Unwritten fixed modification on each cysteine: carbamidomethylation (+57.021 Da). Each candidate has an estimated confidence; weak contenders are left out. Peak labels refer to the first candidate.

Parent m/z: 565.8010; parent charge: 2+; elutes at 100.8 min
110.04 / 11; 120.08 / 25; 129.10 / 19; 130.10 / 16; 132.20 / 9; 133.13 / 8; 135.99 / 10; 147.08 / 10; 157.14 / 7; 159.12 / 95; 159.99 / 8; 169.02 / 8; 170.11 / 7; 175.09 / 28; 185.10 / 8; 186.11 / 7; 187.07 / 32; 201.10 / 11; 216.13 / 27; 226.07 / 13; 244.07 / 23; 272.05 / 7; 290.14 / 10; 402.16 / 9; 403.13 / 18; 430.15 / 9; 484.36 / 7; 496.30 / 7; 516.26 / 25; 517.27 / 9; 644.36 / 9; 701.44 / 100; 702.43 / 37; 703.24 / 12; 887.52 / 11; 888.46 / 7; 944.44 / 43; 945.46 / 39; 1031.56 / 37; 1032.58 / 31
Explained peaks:
157.14,y1-H2O
169.02,b2-H2O
175.09,y1
187.07,b2
216.13,a3
226.07,b3-H2O
244.07,b3
272.05,y2-H2O
290.14,y2
402.16,a4
403.13,y3
430.15,b4
516.26,y4
517.27,y4 isotope
644.36,y5
701.44,y6
702.43,y6 isotope
887.52,y7
888.46,y7 isotope
944.44,y8
1031.56,y9
Rank 1: VSGWGQLLDR
Confidence in the match: almost certain
Next best: n/a
Modified residues: none
Calculated monoisotopic mass: 1129.5880 Da
Precursor error: -0.5 ppm
Matched intensity: 58%
From protein: Coagulation factor VII (F7, P70375)
Taxon: Mus musculus

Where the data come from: Organism of origin: Mus musculus. Protease: trypsin. Fragments were measured at unit resolution, so match them within 0.5 m/z.